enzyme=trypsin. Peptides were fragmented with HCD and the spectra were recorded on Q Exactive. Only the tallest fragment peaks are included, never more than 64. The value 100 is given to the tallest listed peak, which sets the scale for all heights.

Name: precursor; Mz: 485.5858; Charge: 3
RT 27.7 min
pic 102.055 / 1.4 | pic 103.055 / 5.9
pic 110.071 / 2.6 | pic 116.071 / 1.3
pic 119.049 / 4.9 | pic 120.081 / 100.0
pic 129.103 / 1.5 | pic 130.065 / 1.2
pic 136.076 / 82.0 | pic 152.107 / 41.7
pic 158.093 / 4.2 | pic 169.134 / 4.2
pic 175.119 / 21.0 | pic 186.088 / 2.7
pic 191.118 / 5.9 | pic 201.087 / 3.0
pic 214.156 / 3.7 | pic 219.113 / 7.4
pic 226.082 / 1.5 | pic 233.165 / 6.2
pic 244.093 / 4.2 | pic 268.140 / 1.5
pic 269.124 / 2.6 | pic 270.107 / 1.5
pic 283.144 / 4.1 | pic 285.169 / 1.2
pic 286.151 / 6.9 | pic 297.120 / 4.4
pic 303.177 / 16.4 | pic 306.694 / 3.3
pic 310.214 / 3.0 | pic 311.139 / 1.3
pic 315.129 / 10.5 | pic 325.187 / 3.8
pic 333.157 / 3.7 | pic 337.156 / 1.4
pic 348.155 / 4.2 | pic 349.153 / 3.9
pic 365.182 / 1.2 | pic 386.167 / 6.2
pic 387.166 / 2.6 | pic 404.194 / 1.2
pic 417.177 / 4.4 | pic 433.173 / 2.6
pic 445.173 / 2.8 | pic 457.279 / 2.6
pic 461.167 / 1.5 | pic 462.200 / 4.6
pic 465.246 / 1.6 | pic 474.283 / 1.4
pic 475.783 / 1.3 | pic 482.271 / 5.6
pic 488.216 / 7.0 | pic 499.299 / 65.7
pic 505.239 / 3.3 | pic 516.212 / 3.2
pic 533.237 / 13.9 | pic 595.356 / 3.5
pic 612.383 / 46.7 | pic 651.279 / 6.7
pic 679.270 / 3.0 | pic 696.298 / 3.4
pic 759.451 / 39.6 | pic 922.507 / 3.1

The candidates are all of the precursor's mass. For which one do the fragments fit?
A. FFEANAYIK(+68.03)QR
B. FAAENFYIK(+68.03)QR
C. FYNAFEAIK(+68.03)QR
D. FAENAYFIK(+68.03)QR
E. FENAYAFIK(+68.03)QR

D, namely FAENAYFIK(+68.03)QR.

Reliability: almost certain, 99%
Fragment matches:
  102.06 imm(E)
  120.08 imm(F)
  136.08 imm(Y)
  158.09 y1-NH3
  175.12 y1
  186.09 int. NA
  191.12 a2
  201.09 int. AE
  219.11 b2
  226.08 int. EN-H2O
  244.09 int. EN
  283.14 int. YF-CO
  285.17 y2-H2O
  286.15 y2-NH3
  297.12 int. AEN-H2O
  303.18 y2
  306.69 y4²⁺
  310.21 int. IK(+68.03)
  311.14 int. YF
  315.13 int. AEN
  325.19 int. K(+68.03)Q
  348.16 b3
  349.15 int. NAY
  386.17 int. AENA
  445.17 b4-NH3
  457.28 int. FIK(+68.03)
  462.20 b4
  482.27 y3-NH3
  499.30 y3
  505.24 a5
  516.21 b5-NH3
  533.24 b5
  595.36 y4-NH3
  612.38 y4
  679.27 b6-NH3
  696.30 b6
  759.45 y5
  922.51 y6